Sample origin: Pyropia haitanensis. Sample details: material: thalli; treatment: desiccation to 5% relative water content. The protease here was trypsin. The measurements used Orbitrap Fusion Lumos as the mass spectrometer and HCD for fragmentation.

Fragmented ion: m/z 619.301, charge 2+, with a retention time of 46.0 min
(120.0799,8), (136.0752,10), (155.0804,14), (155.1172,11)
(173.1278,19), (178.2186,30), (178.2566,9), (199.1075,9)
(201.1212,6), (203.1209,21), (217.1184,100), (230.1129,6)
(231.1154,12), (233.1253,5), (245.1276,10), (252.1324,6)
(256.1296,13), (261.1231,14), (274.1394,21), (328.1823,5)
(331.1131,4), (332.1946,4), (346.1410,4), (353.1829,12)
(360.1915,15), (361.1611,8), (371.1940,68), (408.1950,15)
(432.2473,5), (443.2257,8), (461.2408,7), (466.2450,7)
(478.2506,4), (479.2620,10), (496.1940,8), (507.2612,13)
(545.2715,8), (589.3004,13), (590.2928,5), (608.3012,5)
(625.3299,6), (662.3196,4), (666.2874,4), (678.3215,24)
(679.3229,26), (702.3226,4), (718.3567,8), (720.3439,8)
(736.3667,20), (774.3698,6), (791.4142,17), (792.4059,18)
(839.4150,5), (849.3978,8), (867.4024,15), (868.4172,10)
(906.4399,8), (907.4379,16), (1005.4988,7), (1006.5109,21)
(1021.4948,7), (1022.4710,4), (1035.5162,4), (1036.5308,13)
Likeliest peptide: FPYVTQMPGPT
Assignment confidence: confident, 99%
Monoisotopic mass: 1236.5849 Da | Protein: C-phycocyanin alpha chain (cpcA, Q1XDA9) | Residues: 63-73 | Precursor neutral mass: 1236.587 Da | Order taken from the database: F1-P2, P10-T11
What each peak is: 120.0799 is F immonium | 136.0752 is Y immonium | 155.0804 is int(PG) | 173.1278 is int(VT-CO) | 199.1075 is y2-H2O | 201.1212 is int(VT) | 217.1184 is y2 | 230.1129 is int(TQ) | 245.1276 is b2 | 252.1324 is int(PGP) | 256.1296 is y3-H2O | 261.1231 is int(PY) | 274.1394 is y3 | 353.1829 is y4-H2O | 360.1915 is int(PYV) | 371.1940 is y4 | 408.1950 is b3 | 461.2408 is int(PYVT) | 479.2620 is a4 | 507.2612 is b4 | 589.3004 is int(PYVTQ) | 590.2928 is b5-H2O | 608.3012 is b5 | 718.3567 is b6-H2O | 720.3439 is int(PYVTQM) | 736.3667 is b6 | 839.4150 is a7 | 849.3978 is b7-H2O | 867.4024 is b7 | 1021.4948 is b9